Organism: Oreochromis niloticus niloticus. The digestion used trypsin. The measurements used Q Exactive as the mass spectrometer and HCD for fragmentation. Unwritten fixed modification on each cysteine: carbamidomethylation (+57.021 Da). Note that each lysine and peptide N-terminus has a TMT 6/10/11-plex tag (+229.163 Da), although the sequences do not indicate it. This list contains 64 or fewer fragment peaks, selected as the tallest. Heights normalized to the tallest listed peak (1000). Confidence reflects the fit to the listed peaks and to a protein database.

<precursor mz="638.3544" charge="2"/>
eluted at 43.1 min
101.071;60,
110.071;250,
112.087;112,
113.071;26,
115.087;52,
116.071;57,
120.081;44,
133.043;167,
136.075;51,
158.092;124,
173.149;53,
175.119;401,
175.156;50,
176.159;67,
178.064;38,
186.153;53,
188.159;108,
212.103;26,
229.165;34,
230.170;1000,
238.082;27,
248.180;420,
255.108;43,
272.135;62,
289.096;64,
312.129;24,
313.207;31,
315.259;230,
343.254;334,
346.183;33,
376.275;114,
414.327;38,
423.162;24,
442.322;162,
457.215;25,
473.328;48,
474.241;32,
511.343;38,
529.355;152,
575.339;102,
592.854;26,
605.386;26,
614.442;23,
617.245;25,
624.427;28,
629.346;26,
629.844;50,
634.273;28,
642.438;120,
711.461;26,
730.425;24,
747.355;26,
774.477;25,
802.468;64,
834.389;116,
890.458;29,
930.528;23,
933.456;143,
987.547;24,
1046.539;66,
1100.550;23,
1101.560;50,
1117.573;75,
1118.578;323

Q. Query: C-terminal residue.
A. Arginine, i.e. R.

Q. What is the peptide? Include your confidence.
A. LVSLCQGNR (confident)

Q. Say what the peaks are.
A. tag ion = 230.170, y1 = 175.119, b1 = 343.254, a1 = 315.259, imm(C(cam)) = 133.043, b2 = 442.322, b3 = 529.355, y8 = 933.456, y1-17 = 158.092, b4 = 642.438, y7 = 834.389, imm(R-17) = 112.087, b5 = 802.468, y2-17 = 272.135, imm(Q) = 101.071, p-17^2 = 629.844, b3-18 = 511.343, a2 = 414.327, y3 = 346.183, y4 = 474.241, b4-18 = 624.427, y5 = 634.273, p-18^2 = 629.346, y6 = 747.355, y4-17 = 457.215, a5 = 774.477, y5-17 = 617.245, b7 = 987.547, b6 = 930.528, a4 = 614.442

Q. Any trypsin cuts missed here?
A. None.

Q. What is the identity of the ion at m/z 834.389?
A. For m/z 834.389, the assignment is y7: the last 7 residues (SLCQGNR), charge 1+.

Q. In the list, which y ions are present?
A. y1, y3, y4, y5, y6, y7 and y8.